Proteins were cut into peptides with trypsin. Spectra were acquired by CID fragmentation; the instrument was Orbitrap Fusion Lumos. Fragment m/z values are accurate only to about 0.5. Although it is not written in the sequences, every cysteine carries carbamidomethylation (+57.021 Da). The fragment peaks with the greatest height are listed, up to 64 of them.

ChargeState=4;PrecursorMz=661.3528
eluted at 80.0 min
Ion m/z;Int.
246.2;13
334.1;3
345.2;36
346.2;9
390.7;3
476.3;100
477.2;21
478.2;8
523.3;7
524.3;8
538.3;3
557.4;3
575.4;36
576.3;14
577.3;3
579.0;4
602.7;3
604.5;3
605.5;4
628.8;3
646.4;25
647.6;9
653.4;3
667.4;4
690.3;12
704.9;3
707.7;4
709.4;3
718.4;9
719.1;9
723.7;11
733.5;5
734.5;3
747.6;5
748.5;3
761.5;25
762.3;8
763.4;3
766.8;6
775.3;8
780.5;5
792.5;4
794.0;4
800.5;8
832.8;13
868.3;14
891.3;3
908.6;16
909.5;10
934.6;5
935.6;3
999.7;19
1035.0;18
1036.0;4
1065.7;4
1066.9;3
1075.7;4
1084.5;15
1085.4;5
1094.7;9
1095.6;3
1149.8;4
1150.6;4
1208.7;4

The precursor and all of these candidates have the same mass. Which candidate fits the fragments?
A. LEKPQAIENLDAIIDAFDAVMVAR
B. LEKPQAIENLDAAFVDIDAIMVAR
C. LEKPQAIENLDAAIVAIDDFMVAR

A, LEKPQAIENLDAIIDAFDAVMVAR. Matched b and y fragment ions: 21 for A, 13 for B and 11 for C.

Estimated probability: 99%
Explained peaks:
m/z 246.2: y(2)
m/z 345.2: y(3)
m/z 476.3: y(4)
m/z 477.2: y(4) 13C
m/z 557.4: y(5)-H2O
m/z 575.4: y(5)
m/z 576.3: y(5) 13C
m/z 604.5: y(11)^2
m/z 646.4: y(6)
m/z 647.6: y(6) 13C
m/z 667.4: b(6)
m/z 718.4: b(13)^2
m/z 761.5: y(7)
m/z 762.3: y(7) 13C
m/z 775.3: b(14)^2
m/z 780.5: b(7)
m/z 832.8: b(15)^2
m/z 868.3: b(16)^2
m/z 908.6: y(8)
m/z 1035.0: b(19)^2
m/z 1084.5: b(20)^2
m/z 1094.7: y(10)
m/z 1095.6: y(10) 13C
m/z 1149.8: b(21)^2